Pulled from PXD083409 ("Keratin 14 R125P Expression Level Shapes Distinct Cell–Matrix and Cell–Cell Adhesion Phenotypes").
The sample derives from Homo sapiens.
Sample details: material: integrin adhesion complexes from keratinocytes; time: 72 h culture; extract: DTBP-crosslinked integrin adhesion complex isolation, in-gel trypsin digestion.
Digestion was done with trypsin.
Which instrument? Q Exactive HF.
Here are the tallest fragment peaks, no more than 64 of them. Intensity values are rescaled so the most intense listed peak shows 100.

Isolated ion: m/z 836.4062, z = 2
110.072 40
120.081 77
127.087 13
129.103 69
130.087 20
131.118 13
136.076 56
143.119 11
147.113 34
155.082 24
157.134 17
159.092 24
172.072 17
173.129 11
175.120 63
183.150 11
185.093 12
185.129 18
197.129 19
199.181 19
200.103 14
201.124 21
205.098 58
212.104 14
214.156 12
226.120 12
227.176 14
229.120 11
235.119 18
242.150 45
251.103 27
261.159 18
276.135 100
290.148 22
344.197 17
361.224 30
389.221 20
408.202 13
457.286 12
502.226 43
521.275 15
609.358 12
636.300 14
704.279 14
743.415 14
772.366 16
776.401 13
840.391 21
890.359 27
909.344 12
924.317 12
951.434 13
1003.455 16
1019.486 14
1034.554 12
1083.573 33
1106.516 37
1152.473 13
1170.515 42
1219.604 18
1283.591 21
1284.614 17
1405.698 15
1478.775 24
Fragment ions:
  147.11 y1 +K
  261.16 y2 +N
  521.28 y4 +LM[+15.9949]
  636.30 y5 +D
  840.39 y7 +GF
  1170.52 y10 +SDQ
  1283.59 y11 +L
  205.10 b2 +FG
  276.14 b3 +A
  389.22 b4 +L
  129.10 y1-H2O
  130.09 y1-NH3
  776.40 y7-CH4SO
  951.43 y8-NH3
  1106.52 y10-CH4SO
  1219.60 y11-CH4SO
  1019.49 b10-NH3
  361.22 a4
  242.15 internal-GAL
  120.08 imm. F
Rank 1: FGALLSDQGFDLM[+15.9949]NK (high, 99%)
PTMs: oxidation on M13
Theoretical neutral mass: 1670.7974 Da
Precursor mass error: +0.3 ppm
Explained intensity: 44%
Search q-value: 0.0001
Order not fixed by the main ion series: F1-G2, S6-Q8, G9-F10, L12-M13